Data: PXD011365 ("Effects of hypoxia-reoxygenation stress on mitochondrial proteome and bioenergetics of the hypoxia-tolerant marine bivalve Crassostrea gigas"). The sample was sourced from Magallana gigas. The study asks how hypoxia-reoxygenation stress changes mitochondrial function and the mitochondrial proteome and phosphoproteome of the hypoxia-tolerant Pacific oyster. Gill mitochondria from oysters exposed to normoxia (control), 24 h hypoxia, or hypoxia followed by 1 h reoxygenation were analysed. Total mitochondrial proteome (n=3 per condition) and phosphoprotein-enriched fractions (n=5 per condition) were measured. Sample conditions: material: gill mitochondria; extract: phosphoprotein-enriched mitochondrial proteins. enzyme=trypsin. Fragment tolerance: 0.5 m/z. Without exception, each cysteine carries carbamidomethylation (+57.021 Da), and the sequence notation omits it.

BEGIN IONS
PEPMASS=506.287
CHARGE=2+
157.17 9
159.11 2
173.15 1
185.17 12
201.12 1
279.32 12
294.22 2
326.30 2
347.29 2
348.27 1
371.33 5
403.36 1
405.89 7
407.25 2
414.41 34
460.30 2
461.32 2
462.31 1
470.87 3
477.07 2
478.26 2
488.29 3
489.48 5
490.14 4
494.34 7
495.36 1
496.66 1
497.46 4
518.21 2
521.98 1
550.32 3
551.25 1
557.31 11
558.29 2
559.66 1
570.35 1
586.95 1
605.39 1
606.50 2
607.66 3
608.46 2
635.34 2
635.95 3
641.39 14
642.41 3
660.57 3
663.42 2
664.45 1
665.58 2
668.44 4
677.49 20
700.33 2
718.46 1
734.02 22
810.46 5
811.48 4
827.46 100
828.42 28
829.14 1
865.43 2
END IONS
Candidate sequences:
- AIWFSIFK (99%)
Mods: none | Elemental formula: C53H74N10O10 | Theoretical neutral mass: 1010.5589 Da | Intensity explained: 60% | Residues whose order the peaks leave open: S5-I6, F7-K8
Peak annotations: 157.17 (a2) | 185.17 (b2) | 294.22 (y2) | 371.33 (b3) | 414.41 (y6²⁺) | 470.87 (y7²⁺) | 494.34 (y4) | 495.36 (y4 13C) | 497.46 (parent-H2O²⁺) | 641.39 (y5) | 642.41 (y5 13C) | 810.46 (y6-NH3) | 827.46 (y6) | 828.42 (y6 13C)